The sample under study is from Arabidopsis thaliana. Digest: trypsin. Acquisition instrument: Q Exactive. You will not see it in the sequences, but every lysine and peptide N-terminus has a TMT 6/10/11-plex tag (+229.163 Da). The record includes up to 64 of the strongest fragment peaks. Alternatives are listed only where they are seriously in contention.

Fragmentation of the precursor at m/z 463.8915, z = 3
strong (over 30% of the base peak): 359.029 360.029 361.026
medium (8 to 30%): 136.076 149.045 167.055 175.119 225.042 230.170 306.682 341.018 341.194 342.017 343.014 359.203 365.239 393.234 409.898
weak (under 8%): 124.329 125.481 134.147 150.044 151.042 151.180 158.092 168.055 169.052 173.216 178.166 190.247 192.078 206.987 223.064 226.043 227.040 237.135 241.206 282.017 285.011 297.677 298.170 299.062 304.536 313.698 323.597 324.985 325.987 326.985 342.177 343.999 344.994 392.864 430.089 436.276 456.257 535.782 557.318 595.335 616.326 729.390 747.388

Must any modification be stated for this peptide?
Yes (oxidation on M3 and phosphorylation on S4).

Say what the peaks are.
175.119: y1, 359.203: y3, 306.682: y5++, 393.234: b1, 158.092: y1-NH3, 341.194: y3-H2O, 342.177: y3-NH3, 595.335: y5-NH3, 297.677: y5-H2O++, 298.170: y5-NH3++, 365.239: a1, 436.276: a2, 136.076: Imm-Y, 230.170: intact tag

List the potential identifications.
YAM[Oxidation]S[Phospho]PRPSR (95%)

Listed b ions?
b1.

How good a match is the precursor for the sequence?
Calculated m/z 463.8898 implies an error of +3.7 ppm.

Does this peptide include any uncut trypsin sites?
There are none.

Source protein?
Calmodulin-binding receptor-like cytoplasmic kinase 3 (CRCK3, Q9ASQ5), residues 199 to 207 (other genes whose proteins hold it: 4).